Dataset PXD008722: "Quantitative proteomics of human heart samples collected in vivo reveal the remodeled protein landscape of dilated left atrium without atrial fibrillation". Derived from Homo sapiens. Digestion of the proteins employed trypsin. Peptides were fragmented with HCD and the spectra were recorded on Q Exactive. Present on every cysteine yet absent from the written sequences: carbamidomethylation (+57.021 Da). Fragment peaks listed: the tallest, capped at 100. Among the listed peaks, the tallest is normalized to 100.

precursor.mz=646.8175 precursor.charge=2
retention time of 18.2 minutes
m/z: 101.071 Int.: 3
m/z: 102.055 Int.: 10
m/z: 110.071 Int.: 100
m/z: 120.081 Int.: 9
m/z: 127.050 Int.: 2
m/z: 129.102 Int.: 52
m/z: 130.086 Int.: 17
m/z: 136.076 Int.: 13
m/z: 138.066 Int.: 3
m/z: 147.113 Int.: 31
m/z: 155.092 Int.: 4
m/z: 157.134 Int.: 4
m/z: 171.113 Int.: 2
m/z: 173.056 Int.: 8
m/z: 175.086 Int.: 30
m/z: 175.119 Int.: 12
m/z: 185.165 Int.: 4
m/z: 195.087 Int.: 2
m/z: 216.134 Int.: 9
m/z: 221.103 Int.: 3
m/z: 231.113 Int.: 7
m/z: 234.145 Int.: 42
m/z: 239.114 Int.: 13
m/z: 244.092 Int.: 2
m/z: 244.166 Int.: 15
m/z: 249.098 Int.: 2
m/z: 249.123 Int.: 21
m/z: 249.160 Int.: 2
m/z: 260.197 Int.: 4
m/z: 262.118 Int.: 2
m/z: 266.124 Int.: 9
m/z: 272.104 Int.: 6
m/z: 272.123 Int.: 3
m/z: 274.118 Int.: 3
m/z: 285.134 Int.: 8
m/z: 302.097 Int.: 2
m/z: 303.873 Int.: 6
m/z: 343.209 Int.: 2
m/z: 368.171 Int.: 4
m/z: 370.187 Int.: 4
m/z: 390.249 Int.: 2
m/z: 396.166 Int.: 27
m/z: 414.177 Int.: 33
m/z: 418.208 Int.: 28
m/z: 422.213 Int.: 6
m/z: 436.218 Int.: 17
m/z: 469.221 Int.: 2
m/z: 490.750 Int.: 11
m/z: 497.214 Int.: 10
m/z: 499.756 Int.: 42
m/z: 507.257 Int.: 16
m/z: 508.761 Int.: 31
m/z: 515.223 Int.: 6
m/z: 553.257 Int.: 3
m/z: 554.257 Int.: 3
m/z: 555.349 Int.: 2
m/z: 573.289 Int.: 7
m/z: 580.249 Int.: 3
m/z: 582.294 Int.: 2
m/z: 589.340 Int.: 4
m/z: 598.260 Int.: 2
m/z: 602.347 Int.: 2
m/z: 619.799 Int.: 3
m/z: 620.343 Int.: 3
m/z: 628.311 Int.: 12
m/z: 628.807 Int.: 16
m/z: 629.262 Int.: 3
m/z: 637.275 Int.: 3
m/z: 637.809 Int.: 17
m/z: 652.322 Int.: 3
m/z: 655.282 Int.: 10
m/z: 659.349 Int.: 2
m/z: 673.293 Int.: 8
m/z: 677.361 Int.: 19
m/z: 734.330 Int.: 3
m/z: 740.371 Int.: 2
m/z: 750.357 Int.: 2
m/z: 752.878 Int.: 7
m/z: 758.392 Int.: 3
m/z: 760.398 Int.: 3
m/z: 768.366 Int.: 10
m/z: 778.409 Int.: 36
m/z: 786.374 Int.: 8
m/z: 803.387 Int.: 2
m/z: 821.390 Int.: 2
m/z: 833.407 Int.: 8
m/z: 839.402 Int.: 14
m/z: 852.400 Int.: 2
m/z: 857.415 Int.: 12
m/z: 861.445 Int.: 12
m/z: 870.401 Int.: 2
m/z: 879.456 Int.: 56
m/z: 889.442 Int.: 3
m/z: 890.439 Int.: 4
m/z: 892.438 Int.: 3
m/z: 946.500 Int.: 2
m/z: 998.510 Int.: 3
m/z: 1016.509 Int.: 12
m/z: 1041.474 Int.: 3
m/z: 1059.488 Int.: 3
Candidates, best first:
1. EFHTTGLAW[Oxidation]SK [fairly confident, 90%]
Modifications: oxidation on W9
Monoisotopic mass: 1291.6197 Da
Precursor mass error: +0.6 ppm
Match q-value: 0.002
Protein match: Adenylyl cyclase-associated protein 1 (CAP1, Q01518)
Residues: 199-209
Observed mass: 1291.620 Da
Order not fixed by the main ion series: none
Annotation:
m/z 102.055: a1
m/z 110.071: immonium H
m/z 120.081: immonium F
m/z 129.102: y1-H2O
m/z 130.086: y1-NH3
m/z 147.113: y1
m/z 171.113: GL internal
m/z 216.134: y2-H2O
m/z 221.103: HT-H2O internal
m/z 234.145: y2
m/z 239.114: HT internal
m/z 249.123: a2
m/z 274.118: AW[Oxidation] internal
m/z 285.134: FH internal
m/z 396.166: b3-H2O
m/z 414.177: b3
m/z 418.208: y3-H2O
m/z 436.218: y3
m/z 497.214: b4-H2O
m/z 499.756: y9-H2O++
m/z 507.257: y4
m/z 508.761: y9++
m/z 515.223: b4
m/z 573.289: y10-H2O++
m/z 582.294: y10++
m/z 598.260: b5-H2O
m/z 620.343: y5
m/z 637.809: prec-H2O++
m/z 655.282: b6-H2O
m/z 659.349: y6-H2O
m/z 673.293: b6
m/z 677.361: y6
m/z 760.398: y7-H2O
m/z 768.366: b7-H2O
m/z 778.409: y7
m/z 786.374: b7
m/z 839.402: b8-H2O
m/z 857.415: b8
m/z 861.445: y8-H2O
m/z 879.456: y8
m/z 998.510: y9-H2O
m/z 1016.509: y9
m/z 1041.474: b9-H2O
m/z 1059.488: b9